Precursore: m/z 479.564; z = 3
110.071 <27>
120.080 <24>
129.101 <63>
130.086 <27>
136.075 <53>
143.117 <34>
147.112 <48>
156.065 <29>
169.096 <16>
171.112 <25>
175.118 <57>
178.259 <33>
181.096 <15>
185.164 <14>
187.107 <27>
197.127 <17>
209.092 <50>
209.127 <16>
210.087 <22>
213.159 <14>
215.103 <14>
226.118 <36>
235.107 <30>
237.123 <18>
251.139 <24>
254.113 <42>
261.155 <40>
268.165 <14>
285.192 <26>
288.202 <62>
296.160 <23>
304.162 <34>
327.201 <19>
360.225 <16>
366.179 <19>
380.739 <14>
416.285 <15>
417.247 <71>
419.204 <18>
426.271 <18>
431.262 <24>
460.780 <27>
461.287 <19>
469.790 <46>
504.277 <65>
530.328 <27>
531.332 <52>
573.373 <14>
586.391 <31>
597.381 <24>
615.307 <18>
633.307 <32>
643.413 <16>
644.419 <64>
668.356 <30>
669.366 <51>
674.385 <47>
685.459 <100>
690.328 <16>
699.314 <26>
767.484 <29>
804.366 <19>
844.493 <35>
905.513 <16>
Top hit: DFRVN(deam)GNESLER
Conf.: 0.95
Share of listed intensity explained: 20%
Bonds covered: 8 of 11
Stretches of unproven order: D1-R3, V4-N5
Fragment matches: imm. F (120.080) | y1 (175.118) | y3 2+ (209.127) | a2 (235.107) | y2 (304.162) | y3 (417.247) | b3 (419.204) | y4 (504.277) | y5-H2O (615.307) | b5 (633.307) | b6 (690.328) | b7 (804.366)

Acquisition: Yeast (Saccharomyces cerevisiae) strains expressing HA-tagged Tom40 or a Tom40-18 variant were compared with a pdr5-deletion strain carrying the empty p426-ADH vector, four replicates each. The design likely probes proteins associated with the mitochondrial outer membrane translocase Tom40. Experimental condition: organism: Saccharomyces cerevisiae. For digestion, trypsin was used. The data were collected using HCD fragmentation.